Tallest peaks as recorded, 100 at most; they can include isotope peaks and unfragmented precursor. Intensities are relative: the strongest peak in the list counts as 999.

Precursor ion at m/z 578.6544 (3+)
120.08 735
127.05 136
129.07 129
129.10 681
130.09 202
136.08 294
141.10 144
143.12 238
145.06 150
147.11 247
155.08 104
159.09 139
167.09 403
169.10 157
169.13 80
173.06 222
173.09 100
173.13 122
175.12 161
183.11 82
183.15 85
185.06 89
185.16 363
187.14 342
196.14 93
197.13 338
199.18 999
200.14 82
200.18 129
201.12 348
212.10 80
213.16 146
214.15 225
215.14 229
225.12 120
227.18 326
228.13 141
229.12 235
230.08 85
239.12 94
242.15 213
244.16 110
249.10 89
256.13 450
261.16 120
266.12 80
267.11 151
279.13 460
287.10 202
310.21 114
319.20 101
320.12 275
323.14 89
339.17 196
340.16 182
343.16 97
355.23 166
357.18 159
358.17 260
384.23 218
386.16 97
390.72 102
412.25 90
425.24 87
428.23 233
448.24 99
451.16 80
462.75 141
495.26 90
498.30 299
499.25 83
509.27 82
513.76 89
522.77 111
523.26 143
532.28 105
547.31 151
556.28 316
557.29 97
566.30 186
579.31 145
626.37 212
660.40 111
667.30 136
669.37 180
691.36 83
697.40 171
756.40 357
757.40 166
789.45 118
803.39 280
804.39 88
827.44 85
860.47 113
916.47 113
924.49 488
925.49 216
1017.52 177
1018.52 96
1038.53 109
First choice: IIQIDINPASIGAH[+57.0215]SK (likely, 75%)
Observed mass: 1732.941 Da
Matched peaks:
147.11: y1
428.23: y3
556.28: y5
669.37: y6
756.40: y7
827.44: y8
924.49: y9
462.75: y9^2
1038.53: y10
227.18: b2
355.23: b3
129.10: y1-H2O
130.09: y1-NH3
199.18: a2
242.15: int IGA
256.13: int PAS
343.16: int DIN
357.18: int QID
200.18: a2+i
557.29: y5+i
757.40: y7+i
925.49: y9+i

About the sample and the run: The sample was prepared from Escherichia coli. The protease used was trypsin. Acquisition details: instrument Q Exactive, fragmentation HCD.